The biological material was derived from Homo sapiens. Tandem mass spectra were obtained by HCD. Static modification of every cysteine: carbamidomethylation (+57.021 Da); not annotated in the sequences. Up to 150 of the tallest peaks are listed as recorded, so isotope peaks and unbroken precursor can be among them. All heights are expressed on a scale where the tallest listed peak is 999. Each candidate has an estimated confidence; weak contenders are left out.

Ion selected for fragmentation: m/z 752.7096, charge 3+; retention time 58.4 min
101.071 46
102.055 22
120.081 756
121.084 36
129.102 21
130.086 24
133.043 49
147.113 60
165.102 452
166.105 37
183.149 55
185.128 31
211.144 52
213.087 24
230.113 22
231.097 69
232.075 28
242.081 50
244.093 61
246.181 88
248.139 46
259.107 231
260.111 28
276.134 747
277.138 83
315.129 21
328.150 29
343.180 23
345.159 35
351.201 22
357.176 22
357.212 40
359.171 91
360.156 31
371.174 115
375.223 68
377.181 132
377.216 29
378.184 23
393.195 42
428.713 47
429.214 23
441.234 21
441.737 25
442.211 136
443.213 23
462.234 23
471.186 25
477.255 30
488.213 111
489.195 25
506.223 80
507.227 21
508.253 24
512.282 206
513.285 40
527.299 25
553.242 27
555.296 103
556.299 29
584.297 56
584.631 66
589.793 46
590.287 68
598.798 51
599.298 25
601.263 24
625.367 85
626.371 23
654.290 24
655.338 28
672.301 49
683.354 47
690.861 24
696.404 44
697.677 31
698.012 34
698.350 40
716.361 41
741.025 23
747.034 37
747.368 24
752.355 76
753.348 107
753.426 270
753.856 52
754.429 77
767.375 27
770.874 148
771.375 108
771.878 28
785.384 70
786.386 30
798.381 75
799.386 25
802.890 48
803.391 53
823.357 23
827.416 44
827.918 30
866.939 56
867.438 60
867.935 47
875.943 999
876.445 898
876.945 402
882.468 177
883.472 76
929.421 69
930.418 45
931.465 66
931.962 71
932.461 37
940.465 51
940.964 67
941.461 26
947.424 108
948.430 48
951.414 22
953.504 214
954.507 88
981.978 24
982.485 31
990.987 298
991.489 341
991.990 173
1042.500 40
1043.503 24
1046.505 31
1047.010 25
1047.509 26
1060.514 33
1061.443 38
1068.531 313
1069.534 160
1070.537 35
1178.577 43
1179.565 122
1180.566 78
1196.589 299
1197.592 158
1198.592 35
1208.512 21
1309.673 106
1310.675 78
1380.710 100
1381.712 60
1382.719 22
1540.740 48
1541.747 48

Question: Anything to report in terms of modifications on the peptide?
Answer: No modifications to list.

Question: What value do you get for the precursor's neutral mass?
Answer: 2255.107 Da, i.e. (m/z − 1.00728) × 3.

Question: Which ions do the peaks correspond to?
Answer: 147.113 y1; 246.181 y2; 375.223 y3; 512.282 y4; 625.367 y5; 696.404 y6; 377.216 y7^2+; 882.468 y8; 441.737 y8^2+; 953.504 y9; 477.255 y9^2+; 1068.531 y10; 1196.589 y11; 598.798 y11^2+; 1309.673 y12; 655.338 y12^2+; 1380.710 y13; 690.861 y13^2+; 1540.740 y14; 770.874 y14^2+; 827.416 y15^2+; 875.943 y16^2+; 940.465 y17^2+; 990.987 y18^2+; 276.134 b2; 377.181 b3; 506.223 b4; 716.361 b6; 947.424 b8; 1060.514 b9; 129.102 y1-18; 130.086 y1-17; 357.212 y3-18; 1178.577 y11-18; 1179.565 y11-17; 589.793 y11-18^2+; 590.287 y11-17^2+; 866.939 y16-18^2+; 931.465 y17-18^2+; 981.978 y18-18^2+; 259.107 b2-17; 359.171 b3-18; 360.156 b3-17; 488.213 b4-18; 489.195 b4-17; 929.421 b8-18; 1042.500 b9-18; 248.139 a2; 747.034 parent-17^3+; 183.149 PL-28 internal; 185.128 AI internal; 211.144 PL internal; 213.087 TE-18 internal; 230.113 QT internal; 231.097 TE internal; 232.075 CA internal; 244.093 QD internal; 315.129 QDA internal; 328.150 TEP internal; 345.159 LCA internal; 357.176 IQD internal; 371.174 PLC internal; 441.234 TEPL internal; 442.211 PLCA internal; 555.296 PLCAI internal; 683.354 PLCAIQ internal; 101.071 Imm-Q; 102.055 Imm-E; 120.081 Imm-F; 133.043 Imm-C(cam); 121.084 Imm-F isotope; 260.111 b2-17 isotope; 277.138 b2 isotope; 378.184 b3 isotope; 443.213 PLCA internal isotope; 507.227 b4 isotope; 513.285 y4 isotope; 556.299 PLCAI internal isotope; 599.298 y11^2+ isotope; 626.371 y5 isotope; 747.368 parent-17^3+ isotope; 771.375 y14^2+ isotope; 771.878 y14^2+ 2nd isotope; 827.918 y15^2+ isotope; 867.438 y16-18^2+ isotope; 867.935 y16-18^2+ 2nd isotope; 876.445 y16^2+ isotope; 876.945 y16^2+ 2nd isotope; 883.472 y8 isotope; 930.418 b8-18 isotope; 931.962 y17-18^2+ isotope; 932.461 y17-18^2+ 2nd isotope; 940.964 y17^2+ isotope; 941.461 y17^2+ 2nd isotope; 948.430 b8 isotope; 954.507 y9 isotope; 982.485 y18-18^2+ isotope; 991.489 y18^2+ isotope; 991.990 y18^2+ 2nd isotope; 1043.503 b9-18 isotope; 1069.534 y10 isotope; 1070.537 y10 2nd isotope; 1180.566 y11-17 isotope; 1197.592 y11 isotope; 1198.592 y11 2nd isotope; 1310.675 y12 isotope; 1381.712 y13 isotope; 1382.719 y13 2nd isotope; 1541.747 y14 isotope

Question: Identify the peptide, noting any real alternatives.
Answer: FQTEPLCAIQDAEGAIHEVK
Reliability: confident, 99%

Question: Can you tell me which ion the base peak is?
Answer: m/z 875.943 = y16^2+; the last 16 residues (PLCAIQDAEGAIHEVK), charge 2+.